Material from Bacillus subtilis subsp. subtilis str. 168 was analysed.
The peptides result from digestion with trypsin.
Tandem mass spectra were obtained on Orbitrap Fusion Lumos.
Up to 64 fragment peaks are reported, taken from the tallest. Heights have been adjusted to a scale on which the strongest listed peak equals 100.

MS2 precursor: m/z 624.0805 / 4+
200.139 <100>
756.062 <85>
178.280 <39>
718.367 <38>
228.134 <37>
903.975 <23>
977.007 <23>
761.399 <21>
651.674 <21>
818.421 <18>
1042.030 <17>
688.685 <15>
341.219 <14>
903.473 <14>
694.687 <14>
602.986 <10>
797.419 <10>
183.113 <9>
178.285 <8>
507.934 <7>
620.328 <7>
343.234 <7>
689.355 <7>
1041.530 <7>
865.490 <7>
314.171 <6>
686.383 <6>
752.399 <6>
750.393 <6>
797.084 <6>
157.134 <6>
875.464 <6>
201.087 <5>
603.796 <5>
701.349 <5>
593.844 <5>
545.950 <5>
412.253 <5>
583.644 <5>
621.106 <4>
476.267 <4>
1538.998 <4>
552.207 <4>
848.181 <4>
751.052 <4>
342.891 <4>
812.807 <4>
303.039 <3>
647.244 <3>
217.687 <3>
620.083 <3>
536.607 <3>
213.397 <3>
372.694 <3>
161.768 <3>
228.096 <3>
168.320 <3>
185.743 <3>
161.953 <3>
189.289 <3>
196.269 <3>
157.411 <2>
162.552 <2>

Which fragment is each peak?
343.234 is y3, 752.399 is y7, 865.490 is y8, 761.399 is y14(2+), 507.934 is y14(3+), 818.421 is y15(2+), 545.950 is y15(3+), 583.644 is y16(3+), 903.473 is y17(2+), 977.007 is y18(2+), 651.674 is y18(3+), 1041.530 is y19(2+), 694.687 is y19(3+), 718.367 is y20(3+), 756.062 is y21(3+), 228.134 is b2, 341.219 is b3, 412.253 is b4, 200.139 is a2, 201.087 is int(AE), 314.171 is int(LAE), 903.975 is y17(2+)+i

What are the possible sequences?
* NILAEFGLNPDHGHIINGHTPVK (99%)

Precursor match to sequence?
+0.2 ppm, based on a calculated m/z of 624.0804.